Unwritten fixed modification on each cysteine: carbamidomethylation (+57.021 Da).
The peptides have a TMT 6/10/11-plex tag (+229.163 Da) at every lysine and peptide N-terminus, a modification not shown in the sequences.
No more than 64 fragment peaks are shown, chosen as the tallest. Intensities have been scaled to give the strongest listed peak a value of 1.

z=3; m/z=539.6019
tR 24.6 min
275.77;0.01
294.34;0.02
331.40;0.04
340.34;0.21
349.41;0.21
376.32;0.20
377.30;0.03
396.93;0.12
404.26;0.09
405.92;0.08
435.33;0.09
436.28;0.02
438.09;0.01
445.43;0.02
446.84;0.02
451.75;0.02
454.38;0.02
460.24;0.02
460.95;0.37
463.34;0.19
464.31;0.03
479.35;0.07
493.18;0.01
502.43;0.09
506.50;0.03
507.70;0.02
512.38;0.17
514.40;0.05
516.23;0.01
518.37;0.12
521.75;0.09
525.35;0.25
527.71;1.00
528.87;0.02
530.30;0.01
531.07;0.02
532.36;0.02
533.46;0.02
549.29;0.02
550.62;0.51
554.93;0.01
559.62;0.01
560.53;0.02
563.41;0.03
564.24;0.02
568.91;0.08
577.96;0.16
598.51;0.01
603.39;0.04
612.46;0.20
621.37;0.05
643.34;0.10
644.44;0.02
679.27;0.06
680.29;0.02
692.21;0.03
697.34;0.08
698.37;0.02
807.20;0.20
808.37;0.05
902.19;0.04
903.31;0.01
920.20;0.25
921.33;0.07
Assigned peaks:
349.41 → y4++
376.32 → y1
377.30 → y1 M+1
396.93 → y5-H2O++
404.26 → b5++
405.92 → y5++
460.95 → b6++
463.34 → y2
464.31 → y2 M+1
525.35 → b7-H2O++
527.71 → y7++
532.36 → y3-H2O
550.62 → y3
563.41 → b3
568.91 → b8-H2O++
577.96 → b8++
612.46 → b9-H2O++
621.37 → b9++
679.27 → y4-H2O
680.29 → y4-H2O M+1
692.21 → b4
697.34 → y4
698.37 → y4 M+1
807.20 → b5
808.37 → b5 M+1
Proposed sequence: ADM(+15.99)EDLM(+15.99)SSK - 0.99
Modifications: oxidation on M3 and oxidation on M7 | Calculated mass: 1615.7839 Da | Error: -0.0 ppm | Share of listed intensity explained: 69% | Bond coverage: 7 of 9 | Source protein: Myosin-10 (MYH10, P35580) | Protein's organism: Homo sapiens

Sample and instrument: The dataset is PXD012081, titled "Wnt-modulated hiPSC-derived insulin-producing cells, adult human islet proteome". Species sampled: Homo sapiens. Recorded for this sample: run type: fraction series; material: hiPSC-derived pancreatic endocrine cells and adult pancreatic islets (mixed in TMT pool); extract: basic pH reversed-phase peptide fraction. Digestion: trypsin. Instrument = Orbitrap Fusion; fragmentation = CID. Fragment tolerance: 0.5 m/z.